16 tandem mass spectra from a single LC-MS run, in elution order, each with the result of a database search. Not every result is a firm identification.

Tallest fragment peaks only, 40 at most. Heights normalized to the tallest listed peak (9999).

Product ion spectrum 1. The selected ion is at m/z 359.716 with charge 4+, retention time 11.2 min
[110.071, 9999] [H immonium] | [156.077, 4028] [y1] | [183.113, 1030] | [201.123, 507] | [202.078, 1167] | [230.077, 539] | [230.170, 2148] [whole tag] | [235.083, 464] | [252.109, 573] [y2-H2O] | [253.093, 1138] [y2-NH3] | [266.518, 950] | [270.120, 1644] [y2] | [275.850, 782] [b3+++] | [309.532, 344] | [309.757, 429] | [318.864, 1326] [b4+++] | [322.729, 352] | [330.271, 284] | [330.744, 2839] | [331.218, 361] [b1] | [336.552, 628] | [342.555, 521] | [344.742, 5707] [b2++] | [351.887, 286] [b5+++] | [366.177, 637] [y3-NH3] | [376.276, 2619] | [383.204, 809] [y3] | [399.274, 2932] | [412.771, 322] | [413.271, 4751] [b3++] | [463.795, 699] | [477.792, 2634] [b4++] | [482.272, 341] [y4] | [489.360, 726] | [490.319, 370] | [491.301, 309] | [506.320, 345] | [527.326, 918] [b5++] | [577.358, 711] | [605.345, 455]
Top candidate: (tmt)-TK(tmt)HEVINH
Chance of being right: 99%
Alternatives: none in contention

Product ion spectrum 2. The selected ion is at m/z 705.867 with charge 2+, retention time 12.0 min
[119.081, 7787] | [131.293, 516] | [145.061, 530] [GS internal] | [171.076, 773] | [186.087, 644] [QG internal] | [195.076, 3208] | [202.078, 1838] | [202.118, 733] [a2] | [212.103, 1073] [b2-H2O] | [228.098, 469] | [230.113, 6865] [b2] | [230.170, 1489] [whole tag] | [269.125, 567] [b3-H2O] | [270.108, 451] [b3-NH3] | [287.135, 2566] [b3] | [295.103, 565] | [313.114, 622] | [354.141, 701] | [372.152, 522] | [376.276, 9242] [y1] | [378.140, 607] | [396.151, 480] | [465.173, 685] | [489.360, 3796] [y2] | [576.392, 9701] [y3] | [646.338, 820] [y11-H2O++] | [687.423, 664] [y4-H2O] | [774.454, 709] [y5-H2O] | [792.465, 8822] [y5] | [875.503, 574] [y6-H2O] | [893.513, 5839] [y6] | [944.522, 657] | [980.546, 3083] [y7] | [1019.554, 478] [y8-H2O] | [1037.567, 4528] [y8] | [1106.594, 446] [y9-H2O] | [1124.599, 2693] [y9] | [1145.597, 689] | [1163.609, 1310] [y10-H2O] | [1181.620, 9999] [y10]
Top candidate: TQGSGSTSESIK(tmt)
Chance of being right: 99%
Alternatives: none in contention

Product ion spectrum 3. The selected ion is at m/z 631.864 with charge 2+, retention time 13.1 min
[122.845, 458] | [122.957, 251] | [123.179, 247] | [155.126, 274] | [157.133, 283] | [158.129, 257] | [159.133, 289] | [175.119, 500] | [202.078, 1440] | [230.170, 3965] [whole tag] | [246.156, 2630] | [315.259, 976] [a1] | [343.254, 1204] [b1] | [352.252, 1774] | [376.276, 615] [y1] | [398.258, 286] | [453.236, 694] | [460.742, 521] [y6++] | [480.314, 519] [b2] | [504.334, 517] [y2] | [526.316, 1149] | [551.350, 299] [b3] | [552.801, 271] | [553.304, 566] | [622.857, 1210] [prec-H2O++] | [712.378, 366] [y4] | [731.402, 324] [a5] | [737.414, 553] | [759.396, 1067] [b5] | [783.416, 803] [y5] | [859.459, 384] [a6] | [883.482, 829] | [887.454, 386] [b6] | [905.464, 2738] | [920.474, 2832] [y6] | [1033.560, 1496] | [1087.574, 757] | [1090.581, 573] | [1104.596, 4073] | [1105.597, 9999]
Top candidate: (tmt)-IHAGEQK(tmt) plus a sodium ion in place of a proton (+21.982 Da), site not determined
Chance of being right: 90%
Alternatives: none in contention

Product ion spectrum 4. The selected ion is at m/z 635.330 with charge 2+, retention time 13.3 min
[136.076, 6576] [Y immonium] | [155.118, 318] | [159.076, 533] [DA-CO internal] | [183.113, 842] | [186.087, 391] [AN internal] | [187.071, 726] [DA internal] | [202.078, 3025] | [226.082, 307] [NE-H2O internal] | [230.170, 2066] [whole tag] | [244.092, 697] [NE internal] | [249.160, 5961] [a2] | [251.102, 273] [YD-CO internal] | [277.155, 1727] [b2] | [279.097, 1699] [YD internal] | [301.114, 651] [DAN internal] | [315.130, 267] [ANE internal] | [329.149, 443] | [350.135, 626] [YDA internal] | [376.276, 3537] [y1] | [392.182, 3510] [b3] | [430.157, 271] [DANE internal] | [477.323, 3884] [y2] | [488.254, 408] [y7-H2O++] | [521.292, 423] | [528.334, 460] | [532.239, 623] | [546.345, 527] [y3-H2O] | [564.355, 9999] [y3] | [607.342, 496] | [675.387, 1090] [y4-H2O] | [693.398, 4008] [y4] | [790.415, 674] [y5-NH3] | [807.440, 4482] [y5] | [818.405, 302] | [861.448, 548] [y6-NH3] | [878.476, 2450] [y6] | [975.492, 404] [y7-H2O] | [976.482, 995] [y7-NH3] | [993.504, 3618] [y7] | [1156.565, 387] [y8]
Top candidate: LYDANESTK(tmt)
Chance of being right: 99%
Alternatives: none in contention

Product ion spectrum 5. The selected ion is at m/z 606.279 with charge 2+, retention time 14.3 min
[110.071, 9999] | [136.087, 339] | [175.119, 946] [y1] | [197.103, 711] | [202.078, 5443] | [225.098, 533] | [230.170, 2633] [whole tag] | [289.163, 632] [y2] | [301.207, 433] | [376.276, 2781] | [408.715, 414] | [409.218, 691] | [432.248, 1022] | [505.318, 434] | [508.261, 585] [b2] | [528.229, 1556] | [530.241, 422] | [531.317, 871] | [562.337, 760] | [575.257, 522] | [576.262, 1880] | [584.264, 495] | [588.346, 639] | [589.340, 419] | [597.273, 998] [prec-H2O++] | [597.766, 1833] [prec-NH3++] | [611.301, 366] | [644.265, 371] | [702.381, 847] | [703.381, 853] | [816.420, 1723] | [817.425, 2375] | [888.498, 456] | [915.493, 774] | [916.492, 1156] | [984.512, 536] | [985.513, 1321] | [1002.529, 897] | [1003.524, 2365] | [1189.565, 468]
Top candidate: (tmt)-YDTYENR plus a sodium ion in place of a proton (+21.982 Da), site not determined
Chance of being right: 40%
Alternatives: something unlisted - 60%

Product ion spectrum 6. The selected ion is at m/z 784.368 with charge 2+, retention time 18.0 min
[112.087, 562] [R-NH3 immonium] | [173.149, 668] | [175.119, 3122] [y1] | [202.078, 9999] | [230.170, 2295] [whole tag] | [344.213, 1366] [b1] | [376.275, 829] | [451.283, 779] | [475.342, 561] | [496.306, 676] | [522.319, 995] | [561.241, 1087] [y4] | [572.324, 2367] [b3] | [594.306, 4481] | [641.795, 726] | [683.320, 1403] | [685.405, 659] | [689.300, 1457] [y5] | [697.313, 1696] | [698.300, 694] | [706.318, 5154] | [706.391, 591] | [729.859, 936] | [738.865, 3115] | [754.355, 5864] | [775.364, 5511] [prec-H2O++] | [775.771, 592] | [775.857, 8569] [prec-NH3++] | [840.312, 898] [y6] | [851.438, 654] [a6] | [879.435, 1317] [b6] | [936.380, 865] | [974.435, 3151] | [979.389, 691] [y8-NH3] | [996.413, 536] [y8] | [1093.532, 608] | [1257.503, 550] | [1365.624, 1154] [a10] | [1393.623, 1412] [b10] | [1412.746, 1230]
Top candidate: (tmt)-NIDGVEQPC(cam)ER and a sodium ion in place of a proton (+21.982 Da), position not fixed by the fragments
Chance of being right: 90%
Alternatives: none in contention

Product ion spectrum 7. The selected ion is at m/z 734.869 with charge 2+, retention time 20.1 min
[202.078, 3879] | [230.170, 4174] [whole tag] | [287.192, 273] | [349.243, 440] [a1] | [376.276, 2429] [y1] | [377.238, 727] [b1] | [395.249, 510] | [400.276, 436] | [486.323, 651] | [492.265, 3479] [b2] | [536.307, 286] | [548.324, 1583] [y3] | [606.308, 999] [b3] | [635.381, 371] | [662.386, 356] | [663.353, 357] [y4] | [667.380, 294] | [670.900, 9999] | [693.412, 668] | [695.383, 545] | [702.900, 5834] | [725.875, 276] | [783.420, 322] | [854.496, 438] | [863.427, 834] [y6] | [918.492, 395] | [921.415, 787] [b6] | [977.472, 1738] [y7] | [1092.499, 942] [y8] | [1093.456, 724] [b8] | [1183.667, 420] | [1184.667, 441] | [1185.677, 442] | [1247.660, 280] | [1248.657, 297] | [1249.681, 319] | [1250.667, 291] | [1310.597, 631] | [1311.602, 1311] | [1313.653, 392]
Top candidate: (tmt)-FN(deam)NAEDGDK(tmt)
Chance of being right: 99%
Alternatives: none in contention

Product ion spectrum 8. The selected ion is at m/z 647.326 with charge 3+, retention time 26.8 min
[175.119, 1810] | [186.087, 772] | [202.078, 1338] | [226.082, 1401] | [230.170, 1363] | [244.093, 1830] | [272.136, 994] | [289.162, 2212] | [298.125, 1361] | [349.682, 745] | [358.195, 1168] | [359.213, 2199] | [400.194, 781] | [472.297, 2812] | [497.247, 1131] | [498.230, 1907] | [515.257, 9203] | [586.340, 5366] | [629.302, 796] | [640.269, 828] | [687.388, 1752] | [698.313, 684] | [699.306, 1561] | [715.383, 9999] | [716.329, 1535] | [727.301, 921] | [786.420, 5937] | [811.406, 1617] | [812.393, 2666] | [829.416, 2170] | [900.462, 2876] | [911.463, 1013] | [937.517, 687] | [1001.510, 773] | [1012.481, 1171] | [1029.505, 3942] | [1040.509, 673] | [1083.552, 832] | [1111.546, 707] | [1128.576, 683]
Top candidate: no reliable match

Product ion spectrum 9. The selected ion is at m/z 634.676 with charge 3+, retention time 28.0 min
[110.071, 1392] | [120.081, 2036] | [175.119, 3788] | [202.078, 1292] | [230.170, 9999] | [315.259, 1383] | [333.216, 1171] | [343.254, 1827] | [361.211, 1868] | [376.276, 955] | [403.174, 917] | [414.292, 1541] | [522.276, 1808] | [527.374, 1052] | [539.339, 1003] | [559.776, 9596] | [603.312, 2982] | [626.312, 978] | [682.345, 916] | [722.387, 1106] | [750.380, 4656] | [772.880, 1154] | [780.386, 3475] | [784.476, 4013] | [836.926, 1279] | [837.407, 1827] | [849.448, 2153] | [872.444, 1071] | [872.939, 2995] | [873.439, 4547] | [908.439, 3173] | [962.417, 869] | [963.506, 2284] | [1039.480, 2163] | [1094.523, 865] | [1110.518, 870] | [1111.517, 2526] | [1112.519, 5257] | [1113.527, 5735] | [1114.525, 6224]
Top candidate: unassigned

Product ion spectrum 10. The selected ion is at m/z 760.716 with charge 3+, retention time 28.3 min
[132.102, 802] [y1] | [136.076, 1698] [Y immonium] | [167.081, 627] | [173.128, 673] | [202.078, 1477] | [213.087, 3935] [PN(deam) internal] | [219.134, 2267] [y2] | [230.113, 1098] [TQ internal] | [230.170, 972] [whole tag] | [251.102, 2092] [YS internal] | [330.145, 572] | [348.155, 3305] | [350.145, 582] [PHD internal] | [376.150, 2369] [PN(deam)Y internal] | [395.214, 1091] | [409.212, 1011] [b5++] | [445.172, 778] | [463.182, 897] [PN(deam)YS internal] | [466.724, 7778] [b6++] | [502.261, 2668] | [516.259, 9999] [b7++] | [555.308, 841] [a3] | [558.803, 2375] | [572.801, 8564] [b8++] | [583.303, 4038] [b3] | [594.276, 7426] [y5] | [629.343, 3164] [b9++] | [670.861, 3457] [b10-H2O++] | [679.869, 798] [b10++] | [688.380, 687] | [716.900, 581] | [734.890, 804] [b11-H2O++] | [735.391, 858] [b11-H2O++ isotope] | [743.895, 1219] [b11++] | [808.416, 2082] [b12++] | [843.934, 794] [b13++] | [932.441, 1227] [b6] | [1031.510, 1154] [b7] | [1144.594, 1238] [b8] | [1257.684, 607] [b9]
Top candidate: (tmt)-ESHPHDVIITQEAPN(deam)YSL
Chance of being right: 95%
Alternatives: none in contention

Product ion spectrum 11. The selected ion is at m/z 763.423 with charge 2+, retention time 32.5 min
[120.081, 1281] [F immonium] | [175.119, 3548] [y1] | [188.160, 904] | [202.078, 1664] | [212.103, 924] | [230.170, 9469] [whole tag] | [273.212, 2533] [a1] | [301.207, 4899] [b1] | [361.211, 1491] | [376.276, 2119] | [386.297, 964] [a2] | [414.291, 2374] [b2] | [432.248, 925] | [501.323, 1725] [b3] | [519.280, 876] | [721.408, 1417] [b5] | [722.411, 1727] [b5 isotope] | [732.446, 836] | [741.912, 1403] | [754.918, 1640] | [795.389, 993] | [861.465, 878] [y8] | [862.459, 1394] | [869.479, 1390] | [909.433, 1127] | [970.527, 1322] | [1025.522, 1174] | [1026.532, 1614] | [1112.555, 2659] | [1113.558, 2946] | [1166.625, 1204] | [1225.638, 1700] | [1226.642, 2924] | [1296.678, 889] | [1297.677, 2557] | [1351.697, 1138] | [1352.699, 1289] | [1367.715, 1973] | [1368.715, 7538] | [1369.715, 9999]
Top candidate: (tmt)-ALSYGFTGPNLR with an M+1 precursor
Chance of being right: 99%
Alternatives: none in contention

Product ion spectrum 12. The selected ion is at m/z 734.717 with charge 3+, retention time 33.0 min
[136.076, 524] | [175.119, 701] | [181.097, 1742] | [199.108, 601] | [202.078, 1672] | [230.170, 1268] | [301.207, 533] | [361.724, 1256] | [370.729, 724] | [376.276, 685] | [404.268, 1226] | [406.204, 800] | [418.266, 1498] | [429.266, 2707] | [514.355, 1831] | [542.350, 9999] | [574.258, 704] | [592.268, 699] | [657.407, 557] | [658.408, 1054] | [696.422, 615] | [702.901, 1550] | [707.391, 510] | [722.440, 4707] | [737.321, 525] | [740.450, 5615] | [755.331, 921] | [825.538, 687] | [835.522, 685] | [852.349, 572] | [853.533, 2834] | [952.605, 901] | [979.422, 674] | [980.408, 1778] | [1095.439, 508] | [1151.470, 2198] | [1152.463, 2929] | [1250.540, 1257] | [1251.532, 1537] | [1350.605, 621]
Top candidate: not identified

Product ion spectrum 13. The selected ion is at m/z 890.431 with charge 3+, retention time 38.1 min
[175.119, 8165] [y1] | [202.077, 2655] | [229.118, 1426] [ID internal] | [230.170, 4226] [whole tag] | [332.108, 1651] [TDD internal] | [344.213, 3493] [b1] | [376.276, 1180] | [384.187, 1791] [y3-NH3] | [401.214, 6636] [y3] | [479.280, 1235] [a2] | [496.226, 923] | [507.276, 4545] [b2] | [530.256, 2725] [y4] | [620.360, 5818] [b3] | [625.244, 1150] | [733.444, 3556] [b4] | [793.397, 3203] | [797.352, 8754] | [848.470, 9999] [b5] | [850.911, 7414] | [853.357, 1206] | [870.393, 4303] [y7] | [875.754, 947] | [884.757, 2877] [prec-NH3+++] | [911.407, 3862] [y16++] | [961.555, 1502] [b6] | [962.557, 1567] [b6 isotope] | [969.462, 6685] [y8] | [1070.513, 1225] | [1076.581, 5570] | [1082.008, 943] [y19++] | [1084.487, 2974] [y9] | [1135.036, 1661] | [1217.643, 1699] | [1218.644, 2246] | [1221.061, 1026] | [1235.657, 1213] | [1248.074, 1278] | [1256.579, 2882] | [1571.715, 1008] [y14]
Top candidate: (tmt)-NYLIDIDGTITDDVPNEEPER, carrying a sodium ion in place of a proton (+21.982 Da) at an undetermined site
Chance of being right: 90%
Alternatives: none in contention

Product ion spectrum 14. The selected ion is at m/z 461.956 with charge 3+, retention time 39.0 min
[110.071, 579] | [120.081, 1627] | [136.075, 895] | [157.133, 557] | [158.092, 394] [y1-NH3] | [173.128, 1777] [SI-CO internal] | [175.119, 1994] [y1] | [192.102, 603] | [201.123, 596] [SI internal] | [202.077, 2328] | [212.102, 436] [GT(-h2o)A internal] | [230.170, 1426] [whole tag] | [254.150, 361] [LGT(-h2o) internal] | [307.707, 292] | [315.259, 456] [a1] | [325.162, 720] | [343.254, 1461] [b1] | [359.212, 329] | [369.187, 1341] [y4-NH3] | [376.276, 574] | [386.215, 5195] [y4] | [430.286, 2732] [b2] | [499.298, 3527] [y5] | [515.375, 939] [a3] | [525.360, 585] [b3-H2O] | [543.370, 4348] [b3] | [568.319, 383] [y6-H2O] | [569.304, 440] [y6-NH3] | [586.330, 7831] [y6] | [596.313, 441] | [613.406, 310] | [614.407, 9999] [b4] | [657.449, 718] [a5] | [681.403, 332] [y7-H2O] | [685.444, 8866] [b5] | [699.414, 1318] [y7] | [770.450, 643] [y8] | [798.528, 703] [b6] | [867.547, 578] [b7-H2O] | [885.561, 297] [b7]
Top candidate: (tmt)-ISIAALSLGT(-h2o)AR
Chance of being right: 85%
Alternatives: something unlisted - 15%

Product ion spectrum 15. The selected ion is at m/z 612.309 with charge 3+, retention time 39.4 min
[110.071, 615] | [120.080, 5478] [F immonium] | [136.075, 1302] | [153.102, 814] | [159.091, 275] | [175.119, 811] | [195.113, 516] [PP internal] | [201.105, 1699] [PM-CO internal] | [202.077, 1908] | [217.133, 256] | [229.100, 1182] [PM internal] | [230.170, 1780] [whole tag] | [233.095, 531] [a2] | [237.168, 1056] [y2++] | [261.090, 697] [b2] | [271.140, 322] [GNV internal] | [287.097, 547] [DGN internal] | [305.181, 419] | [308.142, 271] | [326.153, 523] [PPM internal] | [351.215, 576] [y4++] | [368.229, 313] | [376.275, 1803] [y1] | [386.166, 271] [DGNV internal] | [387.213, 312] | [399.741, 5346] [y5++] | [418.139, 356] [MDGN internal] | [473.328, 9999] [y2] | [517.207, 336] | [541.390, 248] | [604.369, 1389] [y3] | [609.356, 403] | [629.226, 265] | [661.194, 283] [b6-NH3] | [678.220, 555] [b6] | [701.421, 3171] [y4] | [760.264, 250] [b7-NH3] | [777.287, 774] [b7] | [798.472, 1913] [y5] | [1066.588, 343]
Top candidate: MEMDGNVLFPPMPK(tmt)
Chance of being right: 99%
Alternatives: none in contention

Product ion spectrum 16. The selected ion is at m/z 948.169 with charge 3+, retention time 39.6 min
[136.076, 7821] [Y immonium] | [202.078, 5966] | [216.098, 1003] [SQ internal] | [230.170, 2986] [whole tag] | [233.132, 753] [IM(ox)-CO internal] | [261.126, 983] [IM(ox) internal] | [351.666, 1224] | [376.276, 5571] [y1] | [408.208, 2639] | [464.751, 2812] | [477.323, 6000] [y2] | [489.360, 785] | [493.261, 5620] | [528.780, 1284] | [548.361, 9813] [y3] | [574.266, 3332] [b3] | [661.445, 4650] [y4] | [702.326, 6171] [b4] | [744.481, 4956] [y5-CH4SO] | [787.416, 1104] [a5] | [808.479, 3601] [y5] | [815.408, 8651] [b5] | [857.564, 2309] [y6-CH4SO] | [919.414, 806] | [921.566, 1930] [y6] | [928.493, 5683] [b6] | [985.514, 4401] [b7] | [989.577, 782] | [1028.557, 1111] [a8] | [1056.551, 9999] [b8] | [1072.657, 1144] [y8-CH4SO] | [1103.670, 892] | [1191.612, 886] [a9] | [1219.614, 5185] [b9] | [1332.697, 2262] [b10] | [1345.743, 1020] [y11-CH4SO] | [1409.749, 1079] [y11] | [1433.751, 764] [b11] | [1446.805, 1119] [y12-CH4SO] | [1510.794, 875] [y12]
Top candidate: (tmt)-DNDQLLGAYLTN(deam)GTSQIM(ox)IATK(tmt)
Chance of being right: 90%
Alternatives: none in contention

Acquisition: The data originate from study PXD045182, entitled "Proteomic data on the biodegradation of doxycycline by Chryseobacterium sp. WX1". The sample analysed here came from Chryseobacterium sp. P567. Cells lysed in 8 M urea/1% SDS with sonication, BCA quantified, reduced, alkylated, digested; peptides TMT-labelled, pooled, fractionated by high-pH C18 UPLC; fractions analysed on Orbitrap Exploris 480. The sample: strain: WX1; material: cells; time: 24 h; medium: doxycycline degradation medium. The protein sample was treated with trypsin for digestion. Measured on Orbitrap Exploris 480 (HCD).